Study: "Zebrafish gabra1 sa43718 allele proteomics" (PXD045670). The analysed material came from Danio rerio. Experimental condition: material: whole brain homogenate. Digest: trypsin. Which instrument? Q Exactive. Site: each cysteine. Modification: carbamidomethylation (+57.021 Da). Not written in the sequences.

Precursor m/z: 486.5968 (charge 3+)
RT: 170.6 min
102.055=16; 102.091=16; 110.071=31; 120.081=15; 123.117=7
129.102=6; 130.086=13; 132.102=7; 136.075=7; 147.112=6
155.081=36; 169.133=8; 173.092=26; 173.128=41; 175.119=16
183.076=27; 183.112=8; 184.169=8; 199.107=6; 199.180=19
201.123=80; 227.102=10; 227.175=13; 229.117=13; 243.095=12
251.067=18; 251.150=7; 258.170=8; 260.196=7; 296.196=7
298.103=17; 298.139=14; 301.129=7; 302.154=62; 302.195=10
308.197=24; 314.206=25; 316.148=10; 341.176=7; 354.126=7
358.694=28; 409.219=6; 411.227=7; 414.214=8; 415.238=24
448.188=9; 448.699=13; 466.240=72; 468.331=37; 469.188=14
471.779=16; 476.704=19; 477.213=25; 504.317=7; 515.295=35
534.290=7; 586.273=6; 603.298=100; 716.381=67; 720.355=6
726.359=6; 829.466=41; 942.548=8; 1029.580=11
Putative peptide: EADLSLLLHGFSR (very high, 99%)
Mods: none
Chemical formula: C65H104N18O20
Calculated mass: 1456.7674 Da
Explained intensity: 69%
Protein's organism: Danio rerio
Measured neutral mass: 1456.769 Da
Residues whose order the peaks leave open: E1-L4, F11-S12
Peak annotations:
- 175.119: y(1)
- 409.219: y(3)
- 466.240: y(4)
- 603.298: y(5)
- 302.154: y(5)^2
- 716.381: y(6)
- 358.694: y(6)^2
- 829.466: y(7)
- 415.238: y(7)^2
- 942.548: y(8)
- 471.779: y(8)^2
- 1029.580: y(9)
- 515.295: y(9)^2
- 586.273: y(5)-NH3
- 183.076: b(2)-H2O
- 298.103: b(3)-H2O
- 102.055: a(1)
- 173.092: a(2)
- 173.128: internal LS-CO
- 183.112: internal LS-H2O
- 199.180: internal LL-CO
- 201.123: internal LS
- 227.175: internal LL
- 229.117: internal DL
- 251.150: internal LH
- 296.196: internal LSL-H2O
- 298.139: internal DLS-H2O
- 314.206: internal LSL
- 316.148: internal DLS
- 110.071: imm. H
- 120.081: imm. F